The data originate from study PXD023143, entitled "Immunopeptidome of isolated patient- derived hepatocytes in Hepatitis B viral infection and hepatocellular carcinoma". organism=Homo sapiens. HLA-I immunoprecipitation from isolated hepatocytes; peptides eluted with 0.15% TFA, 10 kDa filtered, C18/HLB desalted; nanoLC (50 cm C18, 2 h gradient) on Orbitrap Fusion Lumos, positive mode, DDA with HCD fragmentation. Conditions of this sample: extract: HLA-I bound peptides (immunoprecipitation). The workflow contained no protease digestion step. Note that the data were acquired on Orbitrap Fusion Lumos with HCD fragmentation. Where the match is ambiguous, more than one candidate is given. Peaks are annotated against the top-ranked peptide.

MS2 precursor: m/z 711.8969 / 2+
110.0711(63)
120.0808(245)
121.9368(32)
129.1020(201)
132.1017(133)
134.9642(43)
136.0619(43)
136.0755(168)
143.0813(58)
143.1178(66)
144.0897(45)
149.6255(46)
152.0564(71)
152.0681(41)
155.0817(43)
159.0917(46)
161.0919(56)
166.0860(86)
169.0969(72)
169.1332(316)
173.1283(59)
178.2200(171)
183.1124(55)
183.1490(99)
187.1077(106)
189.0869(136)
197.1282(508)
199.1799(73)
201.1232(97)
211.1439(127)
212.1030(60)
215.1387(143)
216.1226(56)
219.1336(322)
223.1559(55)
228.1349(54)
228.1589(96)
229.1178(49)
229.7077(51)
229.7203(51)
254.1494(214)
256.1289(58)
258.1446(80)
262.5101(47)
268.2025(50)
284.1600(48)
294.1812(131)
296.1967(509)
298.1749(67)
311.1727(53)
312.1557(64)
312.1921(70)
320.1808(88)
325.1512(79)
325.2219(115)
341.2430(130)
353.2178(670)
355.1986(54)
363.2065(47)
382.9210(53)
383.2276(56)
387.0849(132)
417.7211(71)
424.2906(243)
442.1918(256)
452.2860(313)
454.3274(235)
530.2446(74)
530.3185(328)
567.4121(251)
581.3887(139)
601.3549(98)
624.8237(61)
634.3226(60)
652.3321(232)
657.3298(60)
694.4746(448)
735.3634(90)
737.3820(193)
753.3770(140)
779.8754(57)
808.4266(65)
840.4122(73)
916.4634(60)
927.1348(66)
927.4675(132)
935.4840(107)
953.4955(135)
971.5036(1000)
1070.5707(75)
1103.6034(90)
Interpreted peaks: y1 = 132.1017, y2 = 219.1336, y3 = 320.1808, y5 = 530.3185, y6 = 601.3549, y10 = 971.5036, y11 = 1070.5707, b3 = 254.1494, b4 = 353.2178, b5 = 452.2860, b12 = 1103.6034, y2-H2O = 201.1232, y10-H2O = 953.4955, a2 = 129.1020, a4 = 325.2219, a5 = 424.2906, int. PGT = 256.1289, int. PIT-H2O = 294.1812, int. VPV = 296.1967, int. PIT = 312.1921, int. VPGT = 355.1986, int. APIT = 383.2276, int. PGTDA = 442.1918
Interpretation: GVPVVPGTDAPITSL
Confidence: firm, 99%
Modifications: none
Precursor error: +1.9 ppm
Explained intensity: 43%
Species: Homo sapiens
Observed mass: 1421.779 Da
Residues whose order the peaks leave open: G1-P3, P6-D9, P11-I12